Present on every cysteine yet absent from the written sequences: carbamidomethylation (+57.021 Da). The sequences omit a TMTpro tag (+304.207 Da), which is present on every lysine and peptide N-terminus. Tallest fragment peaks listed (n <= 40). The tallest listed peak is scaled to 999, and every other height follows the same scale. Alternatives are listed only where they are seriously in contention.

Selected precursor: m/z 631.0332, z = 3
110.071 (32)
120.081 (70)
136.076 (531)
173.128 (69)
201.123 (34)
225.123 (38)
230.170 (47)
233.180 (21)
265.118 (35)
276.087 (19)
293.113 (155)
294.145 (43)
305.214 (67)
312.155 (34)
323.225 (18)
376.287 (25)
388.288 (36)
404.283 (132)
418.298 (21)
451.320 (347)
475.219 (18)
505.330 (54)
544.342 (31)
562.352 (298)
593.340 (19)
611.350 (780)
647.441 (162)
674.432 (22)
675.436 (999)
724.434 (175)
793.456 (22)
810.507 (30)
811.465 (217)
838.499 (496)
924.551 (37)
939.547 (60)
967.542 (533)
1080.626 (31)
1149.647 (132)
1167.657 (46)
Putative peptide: VTGIYELSLCK
ID confidence: 0.99
Mods: only the fixed ones
Elemental formula: C73[13C]14H145N15[15N]4O24S
Theoretical neutral mass: 1890.0782 Da
Error: -0.2 ppm
Bonds covered: 10 of 10
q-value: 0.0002
Neutral mass: 1890.078 Da
Ions assigned:
ion	m/z
immonium Y	136.08
int LS-CO	173.13
int LS	201.12
int YE-CO	265.12
int YE	293.11
cleaved tag	305.21
a1	376.29
b1	404.28
y1	451.32
b2	505.33
b3-H2O	544.34
b3	562.35
y2-H2O	593.34
y2	611.35
a4	647.44
b4	675.44
y3	724.43
y4-H2O	793.46
a5	810.51
y4	811.47
b5	838.50
y5	924.55
a6	939.55
b6	967.54
b7	1080.63
b8-H2O	1149.65
b8	1167.66

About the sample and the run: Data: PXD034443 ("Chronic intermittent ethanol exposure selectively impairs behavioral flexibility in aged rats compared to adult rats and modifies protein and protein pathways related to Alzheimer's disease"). Sample organism: Rattus norvegicus. Proteolysis was carried out with trypsin. For these measurements the instrument was Q Exactive HF.